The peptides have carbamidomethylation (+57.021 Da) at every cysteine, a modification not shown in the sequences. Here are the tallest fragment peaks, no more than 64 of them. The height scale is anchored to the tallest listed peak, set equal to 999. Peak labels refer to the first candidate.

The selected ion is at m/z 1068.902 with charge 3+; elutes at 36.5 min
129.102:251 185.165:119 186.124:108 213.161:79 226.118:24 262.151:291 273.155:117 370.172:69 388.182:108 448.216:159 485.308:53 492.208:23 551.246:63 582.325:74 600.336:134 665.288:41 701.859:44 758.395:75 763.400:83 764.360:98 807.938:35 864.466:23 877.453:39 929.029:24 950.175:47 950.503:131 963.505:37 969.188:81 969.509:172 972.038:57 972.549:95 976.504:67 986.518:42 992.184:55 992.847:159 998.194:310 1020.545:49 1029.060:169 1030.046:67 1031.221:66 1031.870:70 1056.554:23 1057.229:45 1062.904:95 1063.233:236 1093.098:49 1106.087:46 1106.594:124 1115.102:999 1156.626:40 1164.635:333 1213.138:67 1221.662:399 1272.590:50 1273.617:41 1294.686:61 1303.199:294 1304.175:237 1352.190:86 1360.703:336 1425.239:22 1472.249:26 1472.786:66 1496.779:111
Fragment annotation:
m/z 262.151: y2 +SR
m/z 448.216: y4 +GE
m/z 701.859: y13++
m/z 758.395: y14++ +I
m/z 807.938: y15++ +V
m/z 864.466: y16++ +L
m/z 972.038: y18++ +SK
m/z 1029.060: y19++ +N
m/z 1115.102: y21++ +TA
m/z 1164.635: y22++ +V
m/z 1221.662: y23++ +N
m/z 1303.199: y24++ +Y
m/z 1360.703: y25++ +D
m/z 1496.779: y28++ +SGK
m/z 998.194: y28+++
m/z 213.161: b2 +IV
m/z 485.308: b5 +SGK
m/z 600.336: b6 +D
m/z 763.400: b7 +Y
m/z 976.504: b9 +NV
m/z 1272.590: y12-NH3
m/z 1020.545: y19-NH3++
m/z 1106.087: y21-H2O++
m/z 1106.594: y21-NH3++
m/z 1213.138: y23-NH3++
m/z 1294.686: y24-NH3++
m/z 1352.190: y25-NH3++
m/z 582.325: b6-H2O
m/z 185.165: a2
m/z 1062.904: parent-H2O+++
m/z 1063.233: parent-NH3+++
m/z 186.124: GK internal
m/z 273.155: SGK internal
m/z 388.182: SGKD internal
m/z 492.208: DYNV internal
Hits:
#1 IVSGKDYNVTANSKLVIITAGARQQEGESR [0.90]
Elemental formula: C136H230N42O47 | Theoretical neutral mass: 3203.6899 Da | Explained intensity: 71% | Cleavages seen: 14 of 29 | From protein: L-lactate dehydrogenase A chain (LDHA, P00338) | Protein positions: 77-106

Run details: The sample comes from Homo sapiens. Peptides were generated by digestion with trypsin. For these spectra the fragmentation method was HCD.